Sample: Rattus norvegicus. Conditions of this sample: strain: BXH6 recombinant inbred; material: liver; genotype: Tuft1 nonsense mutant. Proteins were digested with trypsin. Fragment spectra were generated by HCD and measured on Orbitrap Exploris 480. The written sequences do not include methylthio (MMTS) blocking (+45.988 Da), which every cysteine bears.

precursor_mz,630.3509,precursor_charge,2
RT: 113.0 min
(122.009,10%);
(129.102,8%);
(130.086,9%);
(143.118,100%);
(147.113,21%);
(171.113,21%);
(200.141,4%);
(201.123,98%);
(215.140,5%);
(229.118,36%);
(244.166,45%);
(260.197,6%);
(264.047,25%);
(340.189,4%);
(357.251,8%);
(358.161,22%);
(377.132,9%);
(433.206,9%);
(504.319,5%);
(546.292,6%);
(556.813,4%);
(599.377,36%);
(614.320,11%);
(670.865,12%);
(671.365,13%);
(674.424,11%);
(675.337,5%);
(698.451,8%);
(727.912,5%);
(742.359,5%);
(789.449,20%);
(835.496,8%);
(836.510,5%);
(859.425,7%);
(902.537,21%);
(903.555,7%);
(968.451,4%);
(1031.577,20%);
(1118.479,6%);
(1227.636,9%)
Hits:
* DIELDGLFIPK, probability 0.99
Modifications: none | Calculated mass: 1258.6809 Da | Precursor mass error: +5.0 ppm | Matched intensity: 68% | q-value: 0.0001 | Protein's organism: Rattus norvegicus | Observed mass: 1258.687 Da
Fragment annotation: 147.113 (y1), 244.166 (y2), 357.251 (y3), 504.319 (y4), 674.424 (y6), 789.449 (y7), 902.537 (y8), 1031.577 (y9), 229.118 (b2), 358.161 (b3), 129.102 (y1-H2O), 130.086 (y1-NH3), 201.123 (a2), 143.118 (internal-GL-CO), 171.113 (internal-GL), 433.206 (internal-DGLF)